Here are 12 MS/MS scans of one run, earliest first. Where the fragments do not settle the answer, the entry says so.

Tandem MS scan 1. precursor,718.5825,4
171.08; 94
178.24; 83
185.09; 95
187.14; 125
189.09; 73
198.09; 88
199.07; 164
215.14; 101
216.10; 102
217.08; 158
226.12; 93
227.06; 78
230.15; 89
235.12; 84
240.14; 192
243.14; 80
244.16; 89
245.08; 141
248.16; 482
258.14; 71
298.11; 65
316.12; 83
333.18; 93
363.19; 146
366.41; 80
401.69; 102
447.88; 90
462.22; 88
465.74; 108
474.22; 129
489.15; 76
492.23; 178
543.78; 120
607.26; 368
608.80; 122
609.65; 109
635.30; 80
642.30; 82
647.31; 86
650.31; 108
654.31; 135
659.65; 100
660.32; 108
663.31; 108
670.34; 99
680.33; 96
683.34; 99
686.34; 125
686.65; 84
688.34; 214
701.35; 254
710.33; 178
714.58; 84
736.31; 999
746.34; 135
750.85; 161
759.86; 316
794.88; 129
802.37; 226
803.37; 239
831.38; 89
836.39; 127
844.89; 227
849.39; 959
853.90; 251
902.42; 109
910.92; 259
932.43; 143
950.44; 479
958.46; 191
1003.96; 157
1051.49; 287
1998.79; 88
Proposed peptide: RKS[-18.0106]SSSVQLMESSESTNTTIEDEDTK
Conf.: very weak
Not ruled out: RKSS[-18.0106]SSVQLMESSESTNTTIEDEDTK [very weak]; RKSSS[-18.0106]SVQLMESSESTNTTIEDEDTK [very weak]; RKSSSS[-18.0106]VQLMESSESTNTTIEDEDTK [very weak]
The fragments leave the site open.
What each peak is (top candidate): 171.08 -> internal ST-H2O; 187.14 -> internal TI-CO; 189.09 -> internal ST; 198.09 -> internal TN-H2O; 199.07 -> internal ES-H2O; 215.14 -> internal TI; 216.10 -> internal TN; 217.08 -> internal ES; 230.15 -> y2-H2O+; 243.14 -> internal IE; 245.08 -> internal ED; 248.16 -> y2+; 363.19 -> y3+; 474.22 -> y4-H2O+; 492.23 -> y4+; 543.78 -> b10++; 607.26 -> y5+; 686.34 -> b13-H2O++; 736.31 -> y6+; 750.85 -> b14-H2O++; 759.86 -> b14++; 794.88 -> b15-NH3++; 803.37 -> b15++; 831.38 -> y7-H2O+; 844.89 -> b16-H2O++; 849.39 -> y7+; 853.90 -> b16++; 902.42 -> b17-NH3++; 910.92 -> b17++; 932.43 -> y8-H2O+; 950.44 -> y8+; 1051.49 -> y9+

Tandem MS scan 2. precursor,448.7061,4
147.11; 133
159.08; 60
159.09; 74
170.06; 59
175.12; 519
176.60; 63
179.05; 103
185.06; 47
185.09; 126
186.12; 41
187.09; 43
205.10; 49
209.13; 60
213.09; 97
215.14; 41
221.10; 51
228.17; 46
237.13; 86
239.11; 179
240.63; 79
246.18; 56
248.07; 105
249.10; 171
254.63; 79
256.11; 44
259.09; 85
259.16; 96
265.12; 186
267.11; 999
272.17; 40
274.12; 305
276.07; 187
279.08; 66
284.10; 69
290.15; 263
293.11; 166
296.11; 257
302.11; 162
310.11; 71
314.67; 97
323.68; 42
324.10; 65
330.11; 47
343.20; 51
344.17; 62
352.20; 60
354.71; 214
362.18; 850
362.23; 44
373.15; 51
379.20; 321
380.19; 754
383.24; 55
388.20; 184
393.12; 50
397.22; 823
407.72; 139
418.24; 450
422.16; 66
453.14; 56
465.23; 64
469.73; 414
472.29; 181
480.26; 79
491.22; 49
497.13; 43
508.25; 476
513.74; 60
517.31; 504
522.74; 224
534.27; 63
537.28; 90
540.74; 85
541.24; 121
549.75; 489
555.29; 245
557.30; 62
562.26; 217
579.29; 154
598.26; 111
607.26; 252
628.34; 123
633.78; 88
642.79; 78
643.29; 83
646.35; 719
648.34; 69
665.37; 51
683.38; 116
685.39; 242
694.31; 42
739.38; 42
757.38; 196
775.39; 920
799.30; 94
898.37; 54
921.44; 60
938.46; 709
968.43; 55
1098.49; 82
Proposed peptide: HELQAN[+0.9840]C[+57.0215]YEEVKDR
Conf.: very strong
What each peak is: 175.12 -> y1+; 228.17 -> internal VK; 239.11 -> a2+; 248.07 -> internal N[+0.9840]C[+57.0215]-CO; 249.10 -> b2-H2O+; 254.63 -> b4++; 259.09 -> internal EE; 259.16 -> y4++; 265.12 -> internal YE-CO; 267.11 -> b2+; 276.07 -> internal N[+0.9840]C[+57.0215]; 290.15 -> y2+; 293.11 -> internal YE; 296.11 -> internal C[+57.0215]Y-CO; 314.67 -> y5-H2O++; 323.68 -> y5++; 324.10 -> internal C[+57.0215]Y; 343.20 -> internal VKD; 352.20 -> a3+; 362.18 -> b3-H2O+; 379.20 -> y6-H2O++; 380.19 -> b3+; 388.20 -> y6++; 418.24 -> y3+; 422.16 -> internal YEE; 453.14 -> internal C[+57.0215]YE; 469.73 -> y7++; 480.26 -> a4+; 508.25 -> b4+; 517.31 -> y4+; 540.74 -> y8-H2O++; 541.24 -> y8-NH3++; 549.75 -> y8++; 562.26 -> b5-NH3+; 579.29 -> b5+; 598.26 -> y9-H2O++; 607.26 -> y9++; 628.34 -> y5-H2O+; 633.78 -> y10-H2O++; 642.79 -> y10++; 643.29 -> y10++ iso1; 646.35 -> y5+; 694.31 -> b6+; 757.38 -> y6-H2O+; 775.39 -> y6+; 921.44 -> y7-NH3+; 938.46 -> y7+; 1098.49 -> y8+

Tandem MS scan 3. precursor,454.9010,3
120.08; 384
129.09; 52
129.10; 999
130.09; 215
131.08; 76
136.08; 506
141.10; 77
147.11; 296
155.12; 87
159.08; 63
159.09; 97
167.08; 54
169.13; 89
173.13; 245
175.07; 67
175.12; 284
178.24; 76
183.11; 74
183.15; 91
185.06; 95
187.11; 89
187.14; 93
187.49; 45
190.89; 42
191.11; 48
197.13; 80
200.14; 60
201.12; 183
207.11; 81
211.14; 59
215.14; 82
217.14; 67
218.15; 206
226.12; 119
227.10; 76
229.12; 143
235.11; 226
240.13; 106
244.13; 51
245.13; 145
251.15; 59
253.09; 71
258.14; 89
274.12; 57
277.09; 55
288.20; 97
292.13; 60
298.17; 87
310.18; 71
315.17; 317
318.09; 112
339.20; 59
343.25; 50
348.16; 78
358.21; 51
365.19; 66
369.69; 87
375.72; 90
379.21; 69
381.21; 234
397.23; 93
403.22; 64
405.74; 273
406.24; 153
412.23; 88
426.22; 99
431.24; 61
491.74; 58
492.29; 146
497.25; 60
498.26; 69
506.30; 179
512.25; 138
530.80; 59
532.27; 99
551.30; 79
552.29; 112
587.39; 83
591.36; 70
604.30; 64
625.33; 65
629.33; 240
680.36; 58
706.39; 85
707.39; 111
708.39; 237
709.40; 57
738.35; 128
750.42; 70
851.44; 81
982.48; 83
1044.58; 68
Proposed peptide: LDHKFD[-18.0106]LMYAK
Conf.: weak
Not ruled out: LD[-18.0106]HKFDLMYAK [very weak]
The fragments leave the site open.
What each peak is (top candidate): 120.08 -> immonium F; 129.10 -> y1-H2O+; 130.09 -> y1-NH3+; 136.08 -> immonium Y; 147.11 -> y1+; 191.11 -> y3++; 200.14 -> y2-H2O+; 201.12 -> a2+; 218.15 -> y2+; 229.12 -> b2+; 348.16 -> b3-H2O+; 369.69 -> b6++; 381.21 -> y3+; 426.22 -> b7++; 491.74 -> b8++; 512.25 -> y4+; 625.33 -> y5+; 738.35 -> b6+; 851.44 -> b7+; 982.48 -> b8+

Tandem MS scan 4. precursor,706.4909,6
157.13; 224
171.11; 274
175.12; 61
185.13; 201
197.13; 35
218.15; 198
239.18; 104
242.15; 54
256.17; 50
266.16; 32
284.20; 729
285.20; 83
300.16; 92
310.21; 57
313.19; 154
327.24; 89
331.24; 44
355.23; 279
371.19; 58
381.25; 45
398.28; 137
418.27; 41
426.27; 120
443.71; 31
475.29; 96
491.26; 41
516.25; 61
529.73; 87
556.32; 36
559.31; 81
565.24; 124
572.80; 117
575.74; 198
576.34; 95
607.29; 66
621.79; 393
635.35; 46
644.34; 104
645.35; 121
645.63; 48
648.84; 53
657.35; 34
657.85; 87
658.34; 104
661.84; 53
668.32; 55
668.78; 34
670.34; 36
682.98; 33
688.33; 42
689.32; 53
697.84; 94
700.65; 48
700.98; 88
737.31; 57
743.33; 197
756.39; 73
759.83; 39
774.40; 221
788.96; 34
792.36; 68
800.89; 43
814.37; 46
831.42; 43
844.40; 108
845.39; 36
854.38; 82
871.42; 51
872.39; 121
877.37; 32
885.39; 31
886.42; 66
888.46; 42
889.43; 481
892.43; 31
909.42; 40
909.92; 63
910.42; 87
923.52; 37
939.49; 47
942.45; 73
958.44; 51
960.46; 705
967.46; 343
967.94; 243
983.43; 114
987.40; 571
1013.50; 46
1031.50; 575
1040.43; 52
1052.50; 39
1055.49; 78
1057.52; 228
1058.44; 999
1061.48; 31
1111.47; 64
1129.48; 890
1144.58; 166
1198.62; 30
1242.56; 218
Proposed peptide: QLIVANAGDS[+79.9663]RC[+57.0215]VVS[+79.9663]EAGKALDMSYDHKPEDEVELAR selected as M+1
Conf.: moderate
Not ruled out: QLIVAN[+0.9840]AGDS[+79.9663]RC[+57.0215]VVS[+79.9663]EAGKALDMSYDHKPEDEVELAR [very weak]
The extra dalton could be deamidation or an isotope peak.
What each peak is (top candidate): 175.12 -> y1+; 242.15 -> b2+; 327.24 -> a3+; 355.23 -> b3+; 661.84 -> y11++; 682.98 -> y17+++; 800.89 -> y13++; 831.42 -> y7+; 844.40 -> y14++; 909.92 -> y15++; 910.42 -> y15++ iso1; 942.45 -> y8-H2O+; 958.44 -> y16-H2O++; 960.46 -> y8+; 1057.52 -> y9+

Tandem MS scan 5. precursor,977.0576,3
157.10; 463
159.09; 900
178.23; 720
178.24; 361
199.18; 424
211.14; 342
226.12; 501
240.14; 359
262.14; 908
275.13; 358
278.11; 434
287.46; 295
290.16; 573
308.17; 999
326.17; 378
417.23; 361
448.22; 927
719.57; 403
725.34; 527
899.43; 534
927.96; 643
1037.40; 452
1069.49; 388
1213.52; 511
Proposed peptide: unknown

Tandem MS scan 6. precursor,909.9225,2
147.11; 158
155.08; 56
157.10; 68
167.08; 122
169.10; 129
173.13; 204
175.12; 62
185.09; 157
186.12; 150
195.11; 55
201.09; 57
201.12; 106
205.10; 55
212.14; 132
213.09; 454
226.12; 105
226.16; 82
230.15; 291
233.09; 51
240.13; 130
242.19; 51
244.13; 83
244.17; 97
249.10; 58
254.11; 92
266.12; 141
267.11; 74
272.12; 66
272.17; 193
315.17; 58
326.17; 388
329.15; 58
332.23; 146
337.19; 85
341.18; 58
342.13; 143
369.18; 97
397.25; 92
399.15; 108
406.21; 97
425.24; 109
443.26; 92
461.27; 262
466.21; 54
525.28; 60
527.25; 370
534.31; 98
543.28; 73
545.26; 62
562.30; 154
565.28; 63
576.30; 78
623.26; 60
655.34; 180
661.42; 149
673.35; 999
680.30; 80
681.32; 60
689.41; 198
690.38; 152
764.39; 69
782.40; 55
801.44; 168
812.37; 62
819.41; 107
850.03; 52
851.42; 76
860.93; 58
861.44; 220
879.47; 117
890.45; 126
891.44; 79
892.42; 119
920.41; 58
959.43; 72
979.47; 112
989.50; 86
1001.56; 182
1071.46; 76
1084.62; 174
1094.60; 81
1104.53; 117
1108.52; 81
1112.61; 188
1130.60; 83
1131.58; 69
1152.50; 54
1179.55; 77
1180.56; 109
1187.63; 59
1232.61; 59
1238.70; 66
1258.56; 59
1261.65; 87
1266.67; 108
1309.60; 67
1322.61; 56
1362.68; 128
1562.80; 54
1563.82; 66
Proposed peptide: PSSPAAEAEGASASSTSSPK
Conf.: strong
What each peak is: 147.11 -> y1+; 157.10 -> a2+; 167.08 -> b2-H2O+; 185.09 -> b2+; 226.16 -> y2-H2O+; 244.13 -> a3+; 244.17 -> y2+; 254.11 -> b3-H2O+; 272.12 -> b3+; 341.18 -> a4+; 369.18 -> b4+; 681.32 -> y15-H2O++; 764.39 -> y8+; 851.42 -> y9+; 979.47 -> y11+; 1108.52 -> y12+; 1179.55 -> y13+; 1180.56 -> y13+ iso1

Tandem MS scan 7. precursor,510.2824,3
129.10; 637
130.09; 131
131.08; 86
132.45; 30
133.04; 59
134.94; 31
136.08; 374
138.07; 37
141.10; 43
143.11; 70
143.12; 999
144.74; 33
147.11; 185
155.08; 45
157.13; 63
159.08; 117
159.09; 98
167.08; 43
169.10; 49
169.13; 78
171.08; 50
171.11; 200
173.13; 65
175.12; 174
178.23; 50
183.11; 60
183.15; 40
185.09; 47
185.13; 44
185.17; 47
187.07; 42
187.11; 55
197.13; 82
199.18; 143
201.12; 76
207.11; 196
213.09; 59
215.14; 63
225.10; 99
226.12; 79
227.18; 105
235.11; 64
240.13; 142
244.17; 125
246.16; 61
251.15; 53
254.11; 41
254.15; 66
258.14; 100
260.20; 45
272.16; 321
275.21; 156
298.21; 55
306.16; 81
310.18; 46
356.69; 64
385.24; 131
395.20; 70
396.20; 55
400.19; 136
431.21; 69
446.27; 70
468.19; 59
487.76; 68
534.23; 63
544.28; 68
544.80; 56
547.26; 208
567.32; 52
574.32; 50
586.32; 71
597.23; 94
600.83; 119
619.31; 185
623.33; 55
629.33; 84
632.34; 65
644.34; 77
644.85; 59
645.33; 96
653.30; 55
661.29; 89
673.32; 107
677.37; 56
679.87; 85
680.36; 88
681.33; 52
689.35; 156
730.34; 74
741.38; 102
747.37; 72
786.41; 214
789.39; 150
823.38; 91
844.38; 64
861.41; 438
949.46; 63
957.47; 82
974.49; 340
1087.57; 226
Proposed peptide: GISALLLNQGN[+0.9840]GDKK
Conf.: strong
What each peak is: 129.10 -> y1-H2O+; 130.09 -> y1-NH3+; 143.12 -> a2+; 147.11 -> y1+; 171.11 -> b2+; 187.11 -> y3-NH3++; 240.13 -> b3-H2O+; 254.15 -> internal ISA-H2O; 258.14 -> b3+; 272.16 -> internal ISA; 275.21 -> y2+; 298.21 -> internal ALL; 385.24 -> internal ISAL; 431.21 -> y8++; 544.28 -> y5-H2O+; 600.83 -> y11++; 619.31 -> y6+; 679.87 -> y13++; 730.34 -> y7-NH3+; 747.37 -> y7+; 844.38 -> y8-NH3+; 861.41 -> y8+; 957.47 -> y9-NH3+; 974.49 -> y9+; 1087.57 -> y10+

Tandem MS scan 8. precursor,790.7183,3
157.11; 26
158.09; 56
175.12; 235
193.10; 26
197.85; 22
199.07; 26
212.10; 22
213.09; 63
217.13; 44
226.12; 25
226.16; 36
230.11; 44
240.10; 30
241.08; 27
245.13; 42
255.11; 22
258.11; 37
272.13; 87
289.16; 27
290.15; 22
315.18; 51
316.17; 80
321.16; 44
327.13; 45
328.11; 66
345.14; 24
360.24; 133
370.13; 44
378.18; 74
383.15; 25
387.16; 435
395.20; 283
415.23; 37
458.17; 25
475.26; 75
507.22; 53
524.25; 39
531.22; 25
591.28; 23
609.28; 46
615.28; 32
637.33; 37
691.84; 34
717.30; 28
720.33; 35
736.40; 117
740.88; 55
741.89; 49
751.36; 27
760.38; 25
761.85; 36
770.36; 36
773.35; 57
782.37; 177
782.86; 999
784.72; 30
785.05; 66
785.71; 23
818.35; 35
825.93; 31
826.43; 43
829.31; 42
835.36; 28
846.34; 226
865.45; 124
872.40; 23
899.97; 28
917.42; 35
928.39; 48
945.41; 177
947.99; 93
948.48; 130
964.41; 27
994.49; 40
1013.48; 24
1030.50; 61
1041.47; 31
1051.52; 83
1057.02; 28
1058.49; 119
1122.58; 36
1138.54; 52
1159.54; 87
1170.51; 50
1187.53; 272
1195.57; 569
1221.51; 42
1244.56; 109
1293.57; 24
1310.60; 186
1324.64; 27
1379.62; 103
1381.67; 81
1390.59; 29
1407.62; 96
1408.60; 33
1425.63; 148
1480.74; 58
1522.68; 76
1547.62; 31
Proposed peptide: QESMPFAVVGSDKEYQVN[+0.9840]GKR
Conf.: very strong
What each peak is: 157.11 -> y1-H2O+; 158.09 -> y1-NH3+; 175.12 -> y1+; 230.11 -> a2+; 240.10 -> b2-H2O+; 241.08 -> b2-NH3+; 258.11 -> b2+; 327.13 -> b3-H2O+; 328.11 -> b3-NH3+; 345.14 -> b3+; 360.24 -> y3+; 458.17 -> b4-H2O+; 475.26 -> y4+; 740.88 -> y13++; 784.72 -> parent-H2O+++; 785.05 -> parent-NH3+++; 825.93 -> y15++; 826.43 -> y15++ iso1; 865.45 -> y7+; 872.40 -> b8-H2O+; 947.99 -> y17++; 948.48 -> y17++ iso1; 994.49 -> y8+; 1057.02 -> y19++; 1122.58 -> y9+; 1324.64 -> y11+; 1381.67 -> y12+; 1480.74 -> y13+

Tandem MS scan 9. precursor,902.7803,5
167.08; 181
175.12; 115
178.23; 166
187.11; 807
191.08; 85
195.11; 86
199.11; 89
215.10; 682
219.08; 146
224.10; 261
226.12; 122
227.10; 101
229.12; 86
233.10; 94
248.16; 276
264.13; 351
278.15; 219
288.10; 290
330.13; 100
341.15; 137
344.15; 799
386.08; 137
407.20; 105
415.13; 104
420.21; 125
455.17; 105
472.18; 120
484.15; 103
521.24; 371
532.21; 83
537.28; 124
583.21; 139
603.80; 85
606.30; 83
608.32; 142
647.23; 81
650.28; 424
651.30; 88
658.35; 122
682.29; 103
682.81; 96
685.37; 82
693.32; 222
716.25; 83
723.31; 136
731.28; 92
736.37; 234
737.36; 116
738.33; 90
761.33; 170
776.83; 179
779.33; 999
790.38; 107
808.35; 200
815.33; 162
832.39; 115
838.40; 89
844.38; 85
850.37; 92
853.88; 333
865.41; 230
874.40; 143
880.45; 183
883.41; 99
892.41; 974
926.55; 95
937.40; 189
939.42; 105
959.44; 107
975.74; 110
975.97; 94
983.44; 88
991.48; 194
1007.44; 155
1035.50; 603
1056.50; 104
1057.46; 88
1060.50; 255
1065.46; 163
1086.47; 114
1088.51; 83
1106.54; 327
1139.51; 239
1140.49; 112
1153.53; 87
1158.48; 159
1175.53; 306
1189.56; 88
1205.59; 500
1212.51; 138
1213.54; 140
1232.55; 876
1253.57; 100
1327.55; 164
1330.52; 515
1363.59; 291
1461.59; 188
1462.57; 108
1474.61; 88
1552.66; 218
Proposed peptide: M[+15.9949]AS[+79.9663]PPPSGPPSAAHTPFHQS[+79.9663]PVEEKSEPQDFQEDSWGDTK selected as M+1
Conf.: weak
Not ruled out: M[+15.9949]AS[+79.9663]PPPSGPPSAAHTPFHQSPVEEKS[+79.9663]EPQDFQEDSWGDTK selected as M+1 [very weak]; M[+15.9949]AS[+79.9663]PPPSGPPSAAHT[+79.9663]PFHQSPVEEKSEPQDFQEDSWGDTK selected as M+1 [very weak]
The fragments leave the site open.
What each peak is (top candidate): 191.08 -> a2+; 219.08 -> b2+; 248.16 -> y2+; 288.10 -> b3-H3PO4+; 386.08 -> b3+; 420.21 -> y4+; 606.30 -> y5+; 693.32 -> y6+; 723.31 -> b8-H3PO4+; 776.83 -> y13++; 808.35 -> y7+; 883.41 -> b18-H3PO4++; 937.40 -> y8+; 1065.46 -> y9+; 1212.51 -> y10+; 1327.55 -> y11+; 1552.66 -> y13+

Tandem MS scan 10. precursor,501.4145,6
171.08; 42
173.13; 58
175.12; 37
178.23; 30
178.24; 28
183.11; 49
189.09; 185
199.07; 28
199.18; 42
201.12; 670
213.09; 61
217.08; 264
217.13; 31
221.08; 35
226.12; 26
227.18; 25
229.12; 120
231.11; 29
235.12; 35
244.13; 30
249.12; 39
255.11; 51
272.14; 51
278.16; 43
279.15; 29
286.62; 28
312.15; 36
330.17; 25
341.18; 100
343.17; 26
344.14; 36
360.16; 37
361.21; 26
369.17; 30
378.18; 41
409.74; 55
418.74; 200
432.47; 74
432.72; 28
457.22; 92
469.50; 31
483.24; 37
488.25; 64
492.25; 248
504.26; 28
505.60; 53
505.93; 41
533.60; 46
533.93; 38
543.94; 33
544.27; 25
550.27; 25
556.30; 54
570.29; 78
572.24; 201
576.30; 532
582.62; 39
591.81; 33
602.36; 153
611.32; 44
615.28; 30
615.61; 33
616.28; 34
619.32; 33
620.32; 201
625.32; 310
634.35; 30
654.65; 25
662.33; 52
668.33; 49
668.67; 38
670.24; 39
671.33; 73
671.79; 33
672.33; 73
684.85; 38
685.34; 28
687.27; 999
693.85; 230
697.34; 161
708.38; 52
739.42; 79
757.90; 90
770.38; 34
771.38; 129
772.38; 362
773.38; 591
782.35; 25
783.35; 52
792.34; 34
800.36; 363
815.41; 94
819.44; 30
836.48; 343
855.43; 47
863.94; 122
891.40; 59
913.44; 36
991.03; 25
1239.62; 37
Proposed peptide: DRANDDLLSEFPDKFGSC[+57.0215]VPHTTRPK selected as M+1
Conf.: very strong
What each peak is: 173.13 -> internal LS-CO; 183.11 -> internal LS-H2O; 189.09 -> internal SE-CO; 199.07 -> internal SE-H2O; 199.18 -> internal LL-CO; 201.12 -> internal LS; 213.09 -> internal PD; 217.08 -> internal SE; 227.18 -> internal LL; 229.12 -> internal DL; 235.12 -> internal PH; 244.13 -> internal DK; 255.11 -> b2-NH3+; 272.14 -> b2+; 286.62 -> b5++; 312.15 -> internal LSE-H2O; 330.17 -> internal LSE; 341.18 -> internal PDK; 343.17 -> b3+; 344.14 -> b6++; 360.16 -> internal FPD; 361.21 -> y6-H2O++; 409.74 -> y7-H2O++; 418.74 -> y7++; 457.22 -> b4+; 488.25 -> internal FPDK; 505.60 -> y13+++; 543.94 -> y14+++; 572.24 -> b5+; 576.30 -> y15+++; 591.81 -> y10++; 602.36 -> y5+; 611.32 -> y11-H2O++; 620.32 -> y11++; 625.32 -> y16+++; 668.33 -> y17+++; 670.24 -> b6-NH3+; 684.85 -> y12-H2O++; 685.34 -> y12-NH3++; 687.27 -> b6+; 693.85 -> y12++; 697.34 -> y18+++; 739.42 -> y6+; 757.90 -> y13++; 782.35 -> b7-H2O+; 783.35 -> b7-H2O+ iso1; 800.36 -> b7+; 815.41 -> y14++; 819.44 -> y7-NH3+; 836.48 -> y7+; 855.43 -> y15-NH3++; 863.94 -> y15++; 913.44 -> b8+; 1239.62 -> y11+

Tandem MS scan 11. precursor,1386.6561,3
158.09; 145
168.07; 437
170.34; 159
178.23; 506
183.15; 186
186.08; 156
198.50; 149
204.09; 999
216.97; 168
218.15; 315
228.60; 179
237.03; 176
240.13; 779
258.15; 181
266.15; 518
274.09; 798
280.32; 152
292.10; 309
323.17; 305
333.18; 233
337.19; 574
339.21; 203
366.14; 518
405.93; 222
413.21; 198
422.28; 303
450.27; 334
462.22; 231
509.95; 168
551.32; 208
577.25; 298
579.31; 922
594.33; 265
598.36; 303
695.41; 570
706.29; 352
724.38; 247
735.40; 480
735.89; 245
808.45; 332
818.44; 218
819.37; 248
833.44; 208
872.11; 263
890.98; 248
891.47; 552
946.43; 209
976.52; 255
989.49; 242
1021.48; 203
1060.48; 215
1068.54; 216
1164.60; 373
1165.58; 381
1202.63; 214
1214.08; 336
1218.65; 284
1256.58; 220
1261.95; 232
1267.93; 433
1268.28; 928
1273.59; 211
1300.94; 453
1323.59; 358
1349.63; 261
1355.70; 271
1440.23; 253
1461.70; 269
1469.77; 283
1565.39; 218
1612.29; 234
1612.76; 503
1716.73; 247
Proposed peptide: GSLPPAALEPQTTVIHNPVDGIKES[+79.9663]SDSTNTTIEDEDAK selected as M+1
Conf.: very weak
Not ruled out: GSLPPAALEPQTT[+79.9663]VIHNPVDGIKESSDSTNTTIEDEDAK selected as M+1 [very weak]; GSLPPAALEPQTTVIHNPVDGIKESS[+79.9663]DSTNTTIEDEDAK selected as M+1 [very weak]; GSLPPAALEPQT[+79.9663]TVIHNPVDGIKESSDSTNTTIEDEDAK selected as M+1 [very weak]
The fragments leave the site open.
What each peak is (top candidate): 158.09 -> y3-H2O++; 218.15 -> y2+; 240.13 -> b3-H2O+; 258.15 -> b3+; 333.18 -> y3+; 337.19 -> b4-H2O+; 462.22 -> y4+; 577.25 -> y5+; 594.33 -> b7+; 706.29 -> y6+; 818.44 -> b9-H2O+; 819.37 -> y7+; 1021.48 -> y9+; 1323.59 -> y12+; 1612.29 -> y30-H3PO4++

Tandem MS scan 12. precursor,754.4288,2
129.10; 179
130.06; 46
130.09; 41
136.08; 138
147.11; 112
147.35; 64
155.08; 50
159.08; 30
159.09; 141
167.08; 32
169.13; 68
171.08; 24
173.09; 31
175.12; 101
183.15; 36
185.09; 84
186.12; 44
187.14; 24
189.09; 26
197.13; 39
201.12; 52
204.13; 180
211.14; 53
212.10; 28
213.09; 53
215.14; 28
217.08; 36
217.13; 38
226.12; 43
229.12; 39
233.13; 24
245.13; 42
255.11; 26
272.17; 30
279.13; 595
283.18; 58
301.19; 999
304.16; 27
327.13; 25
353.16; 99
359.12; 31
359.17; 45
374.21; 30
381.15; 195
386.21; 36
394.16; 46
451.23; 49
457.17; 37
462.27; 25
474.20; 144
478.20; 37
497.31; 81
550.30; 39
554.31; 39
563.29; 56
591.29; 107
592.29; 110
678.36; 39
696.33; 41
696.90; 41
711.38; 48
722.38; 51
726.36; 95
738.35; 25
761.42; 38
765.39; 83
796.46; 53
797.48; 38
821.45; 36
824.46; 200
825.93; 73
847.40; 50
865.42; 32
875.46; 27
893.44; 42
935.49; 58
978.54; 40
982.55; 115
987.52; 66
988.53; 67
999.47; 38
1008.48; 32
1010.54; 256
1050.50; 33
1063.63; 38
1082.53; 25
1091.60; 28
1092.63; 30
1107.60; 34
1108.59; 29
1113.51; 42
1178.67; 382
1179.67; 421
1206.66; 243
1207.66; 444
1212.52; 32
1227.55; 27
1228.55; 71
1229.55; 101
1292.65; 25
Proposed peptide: DRGPVVSLWPVPGK selected as M+1
Conf.: very strong
What each peak is: 129.10 -> y1-H2O+; 130.09 -> y1-NH3+; 147.11 -> y1+; 159.09 -> immonium W; 186.12 -> y2-H2O+; 204.13 -> y2+; 255.11 -> b2-NH3+; 283.18 -> y3-H2O+; 301.19 -> y3+; 497.31 -> y5+; 554.31 -> b10++; 711.38 -> b7+; 796.46 -> y7+; 824.46 -> b8+; 982.55 -> a9+; 1010.54 -> b9+; 1063.63 -> y10-H2O+; 1107.60 -> b10+; 1178.67 -> a11+; 1179.67 -> a11+ iso1; 1206.66 -> b11+; 1207.66 -> b11+ iso1

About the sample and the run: The sample analysed here came from Mus musculus. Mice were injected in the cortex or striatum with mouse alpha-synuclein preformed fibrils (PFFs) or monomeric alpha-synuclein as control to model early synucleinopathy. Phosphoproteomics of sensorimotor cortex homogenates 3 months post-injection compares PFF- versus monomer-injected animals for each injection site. Proteins were digested with trypsin. Setup: Orbitrap Fusion Lumos, HCD.